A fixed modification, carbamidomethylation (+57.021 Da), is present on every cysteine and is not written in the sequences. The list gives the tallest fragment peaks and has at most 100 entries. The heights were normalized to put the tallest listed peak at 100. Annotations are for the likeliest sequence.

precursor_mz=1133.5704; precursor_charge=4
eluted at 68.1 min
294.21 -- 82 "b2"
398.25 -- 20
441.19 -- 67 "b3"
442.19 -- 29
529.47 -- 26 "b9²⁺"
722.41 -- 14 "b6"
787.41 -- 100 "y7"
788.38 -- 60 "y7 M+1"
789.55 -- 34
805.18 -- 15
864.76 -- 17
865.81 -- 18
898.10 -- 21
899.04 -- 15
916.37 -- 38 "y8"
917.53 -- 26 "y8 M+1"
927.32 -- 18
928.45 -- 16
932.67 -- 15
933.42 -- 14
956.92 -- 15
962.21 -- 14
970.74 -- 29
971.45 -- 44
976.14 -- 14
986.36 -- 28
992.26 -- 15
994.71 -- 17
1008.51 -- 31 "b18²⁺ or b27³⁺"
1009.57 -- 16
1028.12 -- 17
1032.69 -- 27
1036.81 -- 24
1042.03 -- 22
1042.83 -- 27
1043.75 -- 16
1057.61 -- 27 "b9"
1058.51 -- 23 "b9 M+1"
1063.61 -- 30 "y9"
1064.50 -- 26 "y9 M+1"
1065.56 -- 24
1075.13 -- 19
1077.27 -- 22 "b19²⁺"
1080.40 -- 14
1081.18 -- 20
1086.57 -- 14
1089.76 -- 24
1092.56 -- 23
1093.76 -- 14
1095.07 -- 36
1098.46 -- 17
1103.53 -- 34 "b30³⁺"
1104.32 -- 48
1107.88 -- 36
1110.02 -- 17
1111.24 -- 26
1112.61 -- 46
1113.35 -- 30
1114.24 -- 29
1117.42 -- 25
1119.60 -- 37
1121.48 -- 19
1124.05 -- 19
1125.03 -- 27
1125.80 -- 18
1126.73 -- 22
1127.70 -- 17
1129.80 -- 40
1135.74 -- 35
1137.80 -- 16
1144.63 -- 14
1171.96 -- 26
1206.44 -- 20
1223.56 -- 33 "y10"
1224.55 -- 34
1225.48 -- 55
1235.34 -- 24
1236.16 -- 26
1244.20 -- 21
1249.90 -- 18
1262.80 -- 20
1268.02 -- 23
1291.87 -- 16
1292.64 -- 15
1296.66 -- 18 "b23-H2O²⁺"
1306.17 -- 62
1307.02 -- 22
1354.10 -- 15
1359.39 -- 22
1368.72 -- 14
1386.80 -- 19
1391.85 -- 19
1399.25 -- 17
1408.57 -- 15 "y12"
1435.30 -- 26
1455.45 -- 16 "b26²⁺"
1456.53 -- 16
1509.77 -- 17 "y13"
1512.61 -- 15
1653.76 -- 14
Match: (carb)-IHFPLATYAPVISAEKAYHEQLSVAEITNACFEPANQMVK (confidence 0.75)
Neutral mass: 4530.252 Da

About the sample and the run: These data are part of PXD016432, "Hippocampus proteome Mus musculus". This sample is of Mus musculus origin. The proteins underwent trypsin digestion. Peptides were fragmented with HCD and the spectra were recorded on Orbitrap Fusion ETD. Fragments were measured at unit resolution, so match them within 0.5 m/z.